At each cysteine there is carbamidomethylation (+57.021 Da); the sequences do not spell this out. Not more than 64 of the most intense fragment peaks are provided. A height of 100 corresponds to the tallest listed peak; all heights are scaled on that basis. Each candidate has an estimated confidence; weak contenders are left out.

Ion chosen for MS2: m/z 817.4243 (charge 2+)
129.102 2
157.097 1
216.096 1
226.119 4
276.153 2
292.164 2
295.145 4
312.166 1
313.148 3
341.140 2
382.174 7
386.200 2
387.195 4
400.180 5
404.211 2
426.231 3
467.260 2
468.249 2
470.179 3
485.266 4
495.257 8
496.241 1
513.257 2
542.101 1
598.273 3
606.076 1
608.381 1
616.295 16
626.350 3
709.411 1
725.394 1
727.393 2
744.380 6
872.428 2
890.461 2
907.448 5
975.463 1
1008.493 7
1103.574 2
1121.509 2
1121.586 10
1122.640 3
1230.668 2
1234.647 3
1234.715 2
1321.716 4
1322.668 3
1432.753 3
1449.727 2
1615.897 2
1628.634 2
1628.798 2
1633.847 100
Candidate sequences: {"SPQSIITYKPDQEK": "99%"}
Molecular formula: C72H116N18O25; Monoisotopic mass: 1632.8359 Da; Mass error: -1.1 ppm; Matched intensity: 45%; Measured neutral mass: 1632.834 Da; Stretches of unproven order: S1-P2, P10-D11, E13-K14
Peak assignments:
m/z 616.30: y5
m/z 1121.59: y9
m/z 495.26: b5-H2O
m/z 382.17: b4-H2O
m/z 1008.49: y8
m/z 744.38: y6
m/z 907.45: y7
m/z 400.18: b4
m/z 295.15: b3-H2O
m/z 1321.72: y11
m/z 485.27: a5
m/z 1432.75: y12-NH3
m/z 626.35: b6
m/z 313.15: b3
m/z 1234.65: y10
m/z 426.23: int PQSI
m/z 598.27: y5-H2O
m/z 513.26: b5
m/z 1103.57: y9-H2O
m/z 129.10: y1-H2O
m/z 404.21: y3
m/z 386.20: y3-H2O
m/z 872.43: b8-H2O
m/z 890.46: b8
m/z 276.15: y2
m/z 727.39: b7
m/z 1449.73: y12
m/z 725.39: y12^2+
m/z 496.24: b5-NH3
m/z 157.10: a2

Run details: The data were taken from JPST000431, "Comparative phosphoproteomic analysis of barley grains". Experimental condition: organism: Hordeum vulgare; material: seed embryo; extract: phosphopeptide enrichment (HAMMOC). The peptides result from digestion with trypsin. The instrument used was TripleTOF 5600.